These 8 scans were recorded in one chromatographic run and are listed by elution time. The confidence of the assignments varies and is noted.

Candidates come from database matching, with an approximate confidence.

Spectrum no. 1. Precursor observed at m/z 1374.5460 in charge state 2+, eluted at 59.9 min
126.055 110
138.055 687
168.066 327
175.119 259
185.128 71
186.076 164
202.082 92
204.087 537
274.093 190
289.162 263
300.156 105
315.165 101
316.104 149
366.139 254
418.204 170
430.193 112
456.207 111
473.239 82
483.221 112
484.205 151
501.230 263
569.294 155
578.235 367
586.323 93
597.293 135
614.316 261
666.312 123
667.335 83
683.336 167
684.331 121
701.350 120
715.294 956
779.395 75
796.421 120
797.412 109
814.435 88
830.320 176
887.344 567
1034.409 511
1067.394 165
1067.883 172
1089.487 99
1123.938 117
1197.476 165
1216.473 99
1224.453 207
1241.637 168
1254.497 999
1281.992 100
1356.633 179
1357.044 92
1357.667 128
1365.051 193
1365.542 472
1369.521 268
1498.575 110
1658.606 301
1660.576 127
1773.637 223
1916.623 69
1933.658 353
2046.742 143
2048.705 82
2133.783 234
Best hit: LADSNLSLC[Carbamidomethyl]DC[Carbamidomethyl]EDGYFGDHC[Carbamidomethyl]ENR via the M+1 peak, probability 0.99
Formula: C110H163N33O44S3; Source protein: EGF-like domain-containing protein (LOC127374539, A0A8C4H5Z3); Measured neutral mass: 2747.077 Da (M+1 peak)
Peak identities:
126.055 110 unknown
138.055 687 unknown
168.066 327 unknown
175.119 259 y1
185.128 71 b2
186.076 164 unknown
202.082 92 internal SN
204.087 537 unknown
274.093 190 unknown
289.162 263 y2
300.156 105 b3
315.165 101 internal SNL
316.104 149 unknown
366.139 254 unknown
418.204 170 y3
430.193 112 internal DSNL
456.207 111 unknown
473.239 82 a5
483.221 112 b5-H2O
484.205 151 b5-NH3
501.230 263 b5
569.294 155 unknown
578.235 367 y4
586.323 93 a6
597.293 135 b6-NH3
614.316 261 b6
666.312 123 unknown
667.335 83 unknown
683.336 167 b7-H2O
684.331 121 b7-NH3
701.350 120 b7
715.294 956 y5
779.395 75 unknown
796.421 120 b8-H2O
797.412 109 b8-NH3
814.435 88 b8
830.320 176 y6
887.344 567 y7
1034.409 511 y8
1067.394 165 y17^2
1067.883 172 unknown
1089.487 99 b10
1123.938 117 y18^2
1197.476 165 y9
1216.473 99 unknown
1224.453 207 y20^2
1241.637 168 unknown
1254.497 999 y10
1281.992 100 y21^2
1356.633 179 unknown
1357.044 92 unknown
1357.667 128 unknown
1365.051 193 precursor-H2O^2
1365.542 472 precursor-NH3^2
1369.521 268 y11
1498.575 110 y12
1658.606 301 y13
1660.576 127 unknown
1773.637 223 y14
1916.623 69 y15-NH3
1933.658 353 y15
2046.742 143 y16
2048.705 82 unknown
2133.783 234 y17

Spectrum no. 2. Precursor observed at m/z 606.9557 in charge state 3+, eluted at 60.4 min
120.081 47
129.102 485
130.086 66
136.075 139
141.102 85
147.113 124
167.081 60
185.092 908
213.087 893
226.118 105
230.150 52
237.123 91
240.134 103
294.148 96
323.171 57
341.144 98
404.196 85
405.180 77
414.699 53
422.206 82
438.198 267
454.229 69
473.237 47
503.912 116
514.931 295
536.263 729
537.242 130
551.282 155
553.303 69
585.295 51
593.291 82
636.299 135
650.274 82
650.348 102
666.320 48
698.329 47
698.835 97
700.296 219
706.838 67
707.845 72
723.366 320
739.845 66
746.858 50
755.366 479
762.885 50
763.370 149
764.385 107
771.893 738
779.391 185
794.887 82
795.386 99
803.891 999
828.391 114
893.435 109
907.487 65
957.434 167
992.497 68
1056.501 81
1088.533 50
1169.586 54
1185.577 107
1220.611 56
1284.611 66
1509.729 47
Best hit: PDPPQDLVEKYDQM[Oxidation]K, probability 0.99
Formula: C79H123N19O28S; Source protein: Apolipoprotein A-II (apoa2, A0A8P4KSP4); Measured neutral mass: 1817.845 Da
Peak identities:
120.081 47 unknown
129.102 485 y1-H2O
130.086 66 y1-NH3
136.075 139 Imm-Y
141.102 85 unknown
147.113 124 y1
167.081 60 unknown
185.092 908 a2
213.087 893 b2
226.118 105 internal PQ
230.150 52 y2-CH4SO
237.123 91 unknown
240.134 103 unknown
294.148 96 y2
323.171 57 internal PPQ
341.144 98 internal PQD
404.196 85 y3-H2O
405.180 77 y3-NH3
414.699 53 y6^2
422.206 82 y3
438.198 267 internal DPPQ
454.229 69 internal PQDL
473.237 47 y4-CH4SO
503.912 116 y12^3
514.931 295 unknown
536.263 729 y13^3
537.242 130 unknown
551.282 155 b10-H2O^2
553.303 69 unknown
585.295 51 y9^2
593.291 82 unknown
636.299 135 y5-CH4SO
650.274 82 b6
650.348 102 internal PPQDLV
666.320 48 unknown
698.329 47 y11-NH3^2
698.835 97 unknown
700.296 219 y5
706.838 67 y11^2
707.845 72 unknown
723.366 320 y12-CH4SO^2
739.845 66 unknown
746.858 50 y12-NH3^2
755.366 479 y12^2
762.885 50 unknown
763.370 149 unknown
764.385 107 unknown
771.893 738 y13-CH4SO^2
779.391 185 unknown
794.887 82 y13-H2O^2
795.386 99 y13-H2O^2 iso1
803.891 999 y13^2
828.391 114 y6
893.435 109 y7-CH4SO
907.487 65 unknown
957.434 167 y7
992.497 68 y8-CH4SO
1056.501 81 y8
1088.533 50 unknown
1169.586 54 y9
1185.577 107 unknown
1220.611 56 y10-CH4SO
1284.611 66 y10
1509.729 47 y12

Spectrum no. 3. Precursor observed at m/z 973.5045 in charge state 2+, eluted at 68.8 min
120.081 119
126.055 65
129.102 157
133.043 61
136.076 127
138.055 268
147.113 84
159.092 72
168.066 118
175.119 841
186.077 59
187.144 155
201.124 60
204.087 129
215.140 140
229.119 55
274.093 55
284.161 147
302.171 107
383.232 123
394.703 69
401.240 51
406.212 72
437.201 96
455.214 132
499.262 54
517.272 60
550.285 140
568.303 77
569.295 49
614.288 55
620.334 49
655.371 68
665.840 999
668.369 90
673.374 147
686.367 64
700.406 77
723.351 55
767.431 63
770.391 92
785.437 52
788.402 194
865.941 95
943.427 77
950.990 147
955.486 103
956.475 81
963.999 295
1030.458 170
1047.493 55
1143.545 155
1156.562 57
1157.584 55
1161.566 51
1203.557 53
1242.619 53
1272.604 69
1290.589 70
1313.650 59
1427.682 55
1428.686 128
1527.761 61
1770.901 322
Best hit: TLSVVDAVISGDDRNLDR via the M+1 peak, probability 0.99
Formula: C80H137N25O31; Measured neutral mass: 1944.994 Da (M+1 peak)
Peak identities:
120.081 119 unknown
126.055 65 unknown
129.102 157 unknown
133.043 61 unknown
136.076 127 unknown
138.055 268 unknown
147.113 84 unknown
159.092 72 unknown
168.066 118 unknown
175.119 841 y1
186.077 59 unknown
187.144 155 a2
201.124 60 internal LS
204.087 129 unknown
215.140 140 b2
229.119 55 internal LD
274.093 55 unknown
284.161 147 b3-H2O
302.171 107 b3
383.232 123 b4-H2O
394.703 69 unknown
401.240 51 b4
406.212 72 unknown
437.201 96 unknown
455.214 132 unknown
499.262 54 y4-H2O
517.272 60 y4
550.285 140 unknown
568.303 77 unknown
569.295 49 unknown
614.288 55 unknown
620.334 49 unknown
655.371 68 y5-H2O
665.840 999 y12^2
668.369 90 b7-H2O
673.374 147 y5
686.367 64 b7
700.406 77 unknown
723.351 55 y13^2
767.431 63 b8-H2O
770.391 92 y6-H2O
785.437 52 b8
788.402 194 y6
865.941 95 y16^2
943.427 77 y8-NH3
950.990 147 unknown
955.486 103 unknown
956.475 81 unknown
963.999 295 precursor-H2O^2
1030.458 170 y9-NH3
1047.493 55 y9
1143.545 155 y10-NH3
1156.562 57 unknown
1157.584 55 unknown
1161.566 51 unknown
1203.557 53 unknown
1242.619 53 y11-NH3
1272.604 69 unknown
1290.589 70 unknown
1313.650 59 y12-NH3
1427.682 55 y13-H2O
1428.686 128 y13-NH3
1527.761 61 y14-NH3
1770.901 322 b17

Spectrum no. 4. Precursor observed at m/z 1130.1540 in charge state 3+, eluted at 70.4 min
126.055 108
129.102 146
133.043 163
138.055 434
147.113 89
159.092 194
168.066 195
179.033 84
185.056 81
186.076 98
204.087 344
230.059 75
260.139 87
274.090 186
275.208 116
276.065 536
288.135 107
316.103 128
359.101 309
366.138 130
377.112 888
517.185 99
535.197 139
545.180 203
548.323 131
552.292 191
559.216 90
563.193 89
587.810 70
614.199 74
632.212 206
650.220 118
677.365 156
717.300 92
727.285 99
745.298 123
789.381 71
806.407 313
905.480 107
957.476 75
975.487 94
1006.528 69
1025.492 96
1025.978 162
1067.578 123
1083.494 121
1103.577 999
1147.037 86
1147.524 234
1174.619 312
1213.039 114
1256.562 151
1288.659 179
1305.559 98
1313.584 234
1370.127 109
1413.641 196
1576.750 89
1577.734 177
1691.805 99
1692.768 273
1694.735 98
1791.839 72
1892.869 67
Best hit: C[Carbamidomethyl]DTWSINSMGADGTTVDC[Carbamidomethyl]Q[Deamidated]NAPTVEEC[Carbamidomethyl]LKK, probability 0.90; or C[Carbamidomethyl]DTWSINSMGADGTTVDC[Carbamidomethyl]QN[Deamidated]APTVEEC[Carbamidomethyl]LKK, probability 0.10
These differ only in where the modification sits.
Formula: C137H218N38O54S4; Measured neutral mass: 3387.440 Da
Peak identities under the best match:
126.055 108 unknown
129.102 146 y1-H2O
133.043 163 a1
138.055 434 unknown
147.113 89 y1
159.092 194 Imm-W
168.066 195 unknown
179.033 84 unknown
185.056 81 unknown
186.076 98 unknown
204.087 344 unknown
230.059 75 unknown
260.139 87 internal TW-CO
274.090 186 unknown
275.208 116 y2
276.065 536 b2
288.135 107 internal TW
316.103 128 unknown
359.101 309 b3-H2O
366.138 130 unknown
377.112 888 b3
517.185 99 unknown
535.197 139 a4
545.180 203 b4-H2O
548.323 131 y4
552.292 191 y9^2
559.216 90 unknown
563.193 89 b4
587.810 70 y10^2
614.199 74 unknown
632.212 206 b5-H2O
650.220 118 b5
677.365 156 y5
717.300 92 unknown
727.285 99 unknown
745.298 123 b6-H2O
789.381 71 y13^2
806.407 313 y6
905.480 107 y7
957.476 75 unknown
975.487 94 unknown
1006.528 69 y8
1025.492 96 unknown
1025.978 162 y18^2
1067.578 123 unknown
1083.494 121 y19^2
1103.577 999 y9
1147.037 86 unknown
1147.524 234 y21^2
1174.619 312 y10
1213.039 114 y22^2
1256.562 151 y23^2
1288.659 179 y11
1305.559 98 unknown
1313.584 234 y24^2
1370.127 109 y25^2
1413.641 196 y26^2
1576.750 89 unknown
1577.734 177 y13
1691.805 99 unknown
1692.768 273 y14
1694.735 98 precursor^2
1791.839 72 y15
1892.869 67 y16

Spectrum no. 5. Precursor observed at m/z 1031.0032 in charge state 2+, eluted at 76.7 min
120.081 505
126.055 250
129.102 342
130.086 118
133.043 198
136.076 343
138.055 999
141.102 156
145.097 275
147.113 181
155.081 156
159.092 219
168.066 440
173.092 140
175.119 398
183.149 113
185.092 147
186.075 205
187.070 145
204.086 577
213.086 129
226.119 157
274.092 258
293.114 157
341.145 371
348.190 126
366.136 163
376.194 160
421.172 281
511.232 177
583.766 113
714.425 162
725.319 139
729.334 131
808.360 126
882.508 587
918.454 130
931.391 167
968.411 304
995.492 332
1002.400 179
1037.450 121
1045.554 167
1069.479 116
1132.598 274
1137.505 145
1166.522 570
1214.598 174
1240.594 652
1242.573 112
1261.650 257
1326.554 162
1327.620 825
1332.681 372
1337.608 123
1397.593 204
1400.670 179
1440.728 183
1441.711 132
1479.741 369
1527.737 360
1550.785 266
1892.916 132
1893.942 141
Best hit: APGPGMAFAESYPAPIETVR, probability 0.90
Formula: C93H141N23O28S; Source protein: Alpha-2-macroglobulin (LOC127362165, A0A8P4G730); Measured neutral mass: 2059.992 Da
Peak identities:
120.081 505 Imm-F
126.055 250 unknown
129.102 342 unknown
130.086 118 unknown
133.043 198 unknown
136.076 343 Imm-Y
138.055 999 unknown
141.102 156 a2
145.097 275 unknown
147.113 181 unknown
155.081 156 unknown
159.092 219 unknown
168.066 440 unknown
173.092 140 unknown
175.119 398 y1
183.149 113 unknown
185.092 147 unknown
186.075 205 unknown
187.070 145 unknown
204.086 577 unknown
213.086 129 unknown
226.119 157 b3
274.092 258 unknown
293.114 157 unknown
341.145 371 unknown
348.190 126 unknown
366.136 163 unknown
376.194 160 unknown
421.172 281 unknown
511.232 177 b6
583.766 113 unknown
714.425 162 y6
725.319 139 unknown
729.334 131 b8
808.360 126 unknown
882.508 587 y8
918.454 130 y17^2
931.391 167 unknown
968.411 304 unknown
995.492 332 y19^2
1002.400 179 unknown
1037.450 121 unknown
1045.554 167 y9
1069.479 116 unknown
1132.598 274 y10
1137.505 145 unknown
1166.522 570 unknown
1214.598 174 unknown
1240.594 652 unknown
1242.573 112 unknown
1261.650 257 y11
1326.554 162 unknown
1327.620 825 unknown
1332.681 372 y12
1337.608 123 unknown
1397.593 204 unknown
1400.670 179 unknown
1440.728 183 unknown
1441.711 132 unknown
1479.741 369 y13
1527.737 360 unknown
1550.785 266 y14
1892.916 132 y18
1893.942 141 unknown

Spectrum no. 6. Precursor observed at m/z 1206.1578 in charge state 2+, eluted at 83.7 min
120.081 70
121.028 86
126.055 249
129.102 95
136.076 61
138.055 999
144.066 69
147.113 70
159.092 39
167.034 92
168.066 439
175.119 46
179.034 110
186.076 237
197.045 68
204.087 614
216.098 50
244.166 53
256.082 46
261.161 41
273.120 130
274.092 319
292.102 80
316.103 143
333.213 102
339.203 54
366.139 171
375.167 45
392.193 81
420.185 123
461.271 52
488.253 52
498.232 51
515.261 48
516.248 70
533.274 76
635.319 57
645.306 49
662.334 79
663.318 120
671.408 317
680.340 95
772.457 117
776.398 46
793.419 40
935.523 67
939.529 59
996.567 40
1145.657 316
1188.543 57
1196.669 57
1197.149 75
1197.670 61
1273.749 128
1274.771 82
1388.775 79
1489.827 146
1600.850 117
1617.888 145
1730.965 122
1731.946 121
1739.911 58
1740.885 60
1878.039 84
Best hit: TNGFLFIQTDKPLYTPLQSVK via the M+1 peak, probability 0.99
Formula: C113H176N26O32; Measured neutral mass: 2410.301 Da (M+1 peak)
Peak identities:
120.081 70 Imm-F
121.028 86 unknown
126.055 249 unknown
129.102 95 y1-H2O
136.076 61 Imm-Y
138.055 999 unknown
144.066 69 unknown
147.113 70 y1
159.092 39 unknown
167.034 92 unknown
168.066 439 unknown
175.119 46 unknown
179.034 110 unknown
186.076 237 unknown
197.045 68 unknown
204.087 614 unknown
216.098 50 b2
244.166 53 unknown
256.082 46 unknown
261.161 41 unknown
273.120 130 b3
274.092 319 unknown
292.102 80 unknown
316.103 143 unknown
333.213 102 y3
339.203 54 internal PLQ
366.139 171 unknown
375.167 45 unknown
392.193 81 a4
420.185 123 b4
461.271 52 y4
488.253 52 unknown
498.232 51 unknown
515.261 48 b5-H2O
516.248 70 b5-NH3
533.274 76 b5
635.319 57 unknown
645.306 49 unknown
662.334 79 b6-H2O
663.318 120 b6-NH3
671.408 317 y6
680.340 95 b6
772.457 117 y7
776.398 46 b7-NH3
793.419 40 b7
935.523 67 y8
939.529 59 y16^2
996.567 40 unknown
1145.657 316 y10
1188.543 57 unknown
1196.669 57 unknown
1197.149 75 precursor-NH3^2
1197.670 61 unknown
1273.749 128 y11
1274.771 82 unknown
1388.775 79 y12
1489.827 146 y13
1600.850 117 y14-NH3
1617.888 145 y14
1730.965 122 y15
1731.946 121 unknown
1739.911 58 b15
1740.885 60 unknown
1878.039 84 y16

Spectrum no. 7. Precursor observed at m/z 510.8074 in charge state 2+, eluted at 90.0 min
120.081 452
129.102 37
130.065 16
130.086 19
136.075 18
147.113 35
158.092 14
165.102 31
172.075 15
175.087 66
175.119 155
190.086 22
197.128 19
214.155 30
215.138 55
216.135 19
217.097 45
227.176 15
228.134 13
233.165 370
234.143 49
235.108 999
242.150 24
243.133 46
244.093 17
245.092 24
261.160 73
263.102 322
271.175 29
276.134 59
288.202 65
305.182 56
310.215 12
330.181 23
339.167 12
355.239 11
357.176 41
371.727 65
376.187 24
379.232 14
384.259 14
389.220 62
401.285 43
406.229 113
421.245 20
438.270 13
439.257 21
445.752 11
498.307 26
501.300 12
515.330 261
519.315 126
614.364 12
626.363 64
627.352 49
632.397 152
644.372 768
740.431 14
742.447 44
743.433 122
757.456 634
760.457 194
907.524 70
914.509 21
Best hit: LFQILTASK, probability 0.99
Formula: C48H81N11O13; Source protein: Cystatin kininogen-type domain-containing protein (kng1, A0A8P4KQN8); Measured neutral mass: 1019.600 Da
Peak identities:
120.081 452 Imm-F
129.102 37 y1-H2O
130.065 16 unknown
130.086 19 y1-NH3
136.075 18 unknown
147.113 35 y1
158.092 14 unknown
165.102 31 unknown
172.075 15 unknown
175.087 66 unknown
175.119 155 unknown
190.086 22 unknown
197.128 19 unknown
214.155 30 unknown
215.138 55 unknown
216.135 19 y2-H2O
217.097 45 unknown
227.176 15 unknown
228.134 13 unknown
233.165 370 a2
234.143 49 y2
235.108 999 unknown
242.150 24 unknown
243.133 46 unknown
244.093 17 unknown
245.092 24 unknown
261.160 73 b2
263.102 322 unknown
271.175 29 unknown
276.134 59 unknown
288.202 65 unknown
305.182 56 y3
310.215 12 unknown
330.181 23 unknown
339.167 12 unknown
355.239 11 unknown
357.176 41 unknown
371.727 65 y7-H2O^2
376.187 24 unknown
379.232 14 unknown
384.259 14 unknown
389.220 62 b3
401.285 43 unknown
406.229 113 y4
421.245 20 unknown
438.270 13 unknown
439.257 21 unknown
445.752 11 y8-NH3^2
498.307 26 unknown
501.300 12 y5-H2O
515.330 261 unknown
519.315 126 y5
614.364 12 unknown
626.363 64 unknown
627.352 49 unknown
632.397 152 y6
644.372 768 unknown
740.431 14 unknown
742.447 44 y7-H2O
743.433 122 y7-NH3
757.456 634 unknown
760.457 194 y7
907.524 70 y8
914.509 21 unknown

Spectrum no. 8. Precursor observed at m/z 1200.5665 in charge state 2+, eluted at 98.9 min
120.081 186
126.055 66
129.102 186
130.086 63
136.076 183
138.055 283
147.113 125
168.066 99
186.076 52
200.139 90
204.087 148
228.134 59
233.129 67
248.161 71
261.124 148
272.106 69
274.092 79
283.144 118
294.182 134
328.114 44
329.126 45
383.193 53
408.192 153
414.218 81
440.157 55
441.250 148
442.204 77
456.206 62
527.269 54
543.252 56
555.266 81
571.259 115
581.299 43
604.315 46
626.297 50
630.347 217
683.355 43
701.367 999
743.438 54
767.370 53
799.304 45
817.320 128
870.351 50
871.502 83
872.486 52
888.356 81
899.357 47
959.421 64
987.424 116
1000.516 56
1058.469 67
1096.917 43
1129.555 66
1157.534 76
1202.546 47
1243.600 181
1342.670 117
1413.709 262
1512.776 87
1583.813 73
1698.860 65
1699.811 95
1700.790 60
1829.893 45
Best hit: C[Pyro-carbamidomethyl]KGLEMDAVAVNEEGIPYFFK, probability 0.75
Measured neutral mass: 2399.118 Da
Peak identities:
120.081 186 Imm-F
126.055 66 unknown
129.102 186 y1-H2O
130.086 63 y1-NH3
136.076 183 Imm-Y
138.055 283 unknown
147.113 125 y1
168.066 99 unknown
186.076 52 unknown
200.139 90 unknown
204.087 148 unknown
228.134 59 unknown
233.129 67 internal PY-CO
248.161 71 unknown
261.124 148 internal PY
272.106 69 b2
274.092 79 unknown
283.144 118 unknown
294.182 134 y2
328.114 44 unknown
329.126 45 b3
383.193 53 unknown
408.192 153 internal PYF
414.218 81 unknown
440.157 55 unknown
441.250 148 y3
442.204 77 unknown
456.206 62 unknown
527.269 54 unknown
543.252 56 unknown
555.266 81 unknown
571.259 115 b5
581.299 43 unknown
604.315 46 y4
626.297 50 unknown
630.347 217 unknown
683.355 43 unknown
701.367 999 y5
743.438 54 unknown
767.370 53 unknown
799.304 45 b7-H2O
817.320 128 b7
870.351 50 b8-H2O
871.502 83 unknown
872.486 52 unknown
888.356 81 b8
899.357 47 unknown
959.421 64 unknown
987.424 116 b9
1000.516 56 y8
1058.469 67 b10
1096.917 43 unknown
1129.555 66 y9
1157.534 76 b11
1202.546 47 unknown
1243.600 181 y10
1342.670 117 y11
1413.709 262 y12
1512.776 87 y13
1583.813 73 y14
1698.860 65 unknown
1699.811 95 unknown
1700.790 60 unknown
1829.893 45 y16

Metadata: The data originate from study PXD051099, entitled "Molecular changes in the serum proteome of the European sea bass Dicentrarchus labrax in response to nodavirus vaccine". The sample was prepared from Dicentrarchus labrax. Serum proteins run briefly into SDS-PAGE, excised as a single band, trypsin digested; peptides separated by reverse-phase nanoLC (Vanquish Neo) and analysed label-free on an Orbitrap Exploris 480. Sample conditions: material: blood serum. Digested with trypsin. Instrument of acquisition: Orbitrap Exploris 480.